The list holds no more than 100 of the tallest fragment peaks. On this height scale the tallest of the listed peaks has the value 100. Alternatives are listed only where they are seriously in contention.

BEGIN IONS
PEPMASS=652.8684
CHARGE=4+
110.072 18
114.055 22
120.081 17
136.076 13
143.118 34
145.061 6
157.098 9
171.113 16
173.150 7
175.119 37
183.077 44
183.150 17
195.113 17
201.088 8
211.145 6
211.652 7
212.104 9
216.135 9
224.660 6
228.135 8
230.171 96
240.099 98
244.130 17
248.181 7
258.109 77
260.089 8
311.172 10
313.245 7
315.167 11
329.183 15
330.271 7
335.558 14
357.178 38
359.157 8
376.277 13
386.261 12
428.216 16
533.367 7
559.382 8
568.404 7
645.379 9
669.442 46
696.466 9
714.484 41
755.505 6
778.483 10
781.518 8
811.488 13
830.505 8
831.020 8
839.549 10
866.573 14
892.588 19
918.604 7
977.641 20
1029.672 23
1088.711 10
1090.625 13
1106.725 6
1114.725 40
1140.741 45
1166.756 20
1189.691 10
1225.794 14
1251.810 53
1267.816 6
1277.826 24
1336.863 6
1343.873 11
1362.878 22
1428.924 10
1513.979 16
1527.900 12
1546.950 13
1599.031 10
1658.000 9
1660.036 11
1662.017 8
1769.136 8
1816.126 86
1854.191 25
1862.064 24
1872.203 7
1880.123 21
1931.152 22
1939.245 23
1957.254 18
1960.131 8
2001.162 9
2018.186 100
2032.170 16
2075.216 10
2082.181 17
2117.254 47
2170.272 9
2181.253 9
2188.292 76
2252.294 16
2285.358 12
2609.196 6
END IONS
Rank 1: [Acetyl]-ASGVAVSDGVIK[TMT6plex]VFNDM[Oxidation]K[TMT6plex]VR
Estimated confidence: 0.90
Mods: acetylation on the N-terminus, a TMT 6/10/11-plex tag on K12, oxidation on M17 and a TMT 6/10/11-plex tag on K18
Chemical formula: C109[13C]8H196N28[15N]2O34S
Intensity explained: 51%
Protein's organism: Homo sapiens
Precursor neutral mass: 2607.444 Da
Ion assignments:
2018.186: y14-CH4SO
240.099: b3-H2O
230.171: whole tag
1816.126: y12-CH4SO
258.109: b3
2188.292: y16-CH4SO
2117.254: y15-CH4SO
183.077: b2-H2O
714.484: y4-CH4SO
357.178: b4
175.119: y1
1931.152: y13-CH4SO
114.055: b1
1880.123: y12
244.130: internal SGV
2082.181: y14
120.081: immonium F
428.216: b5
2252.294: y16
329.183: a4
1546.950: y9-CH4SO
1090.625: y7-CH4SO
1660.036: y10-CH4SO
315.167: internal SGVA
1189.691: y8-CH4SO
778.483: y4
2181.253: y15
260.089: internal SDG
228.135: internal GVA
359.157: internal VSDG
201.088: b2

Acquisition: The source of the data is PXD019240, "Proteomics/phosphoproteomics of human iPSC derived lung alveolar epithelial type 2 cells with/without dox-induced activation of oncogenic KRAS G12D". Sample species: Homo sapiens. Digestion enzyme: trypsin. Acquisition was done on Q Exactive HF-X. Multiply charged fragments may be listed at their singly charged m/z, since the data were charge-deconvoluted.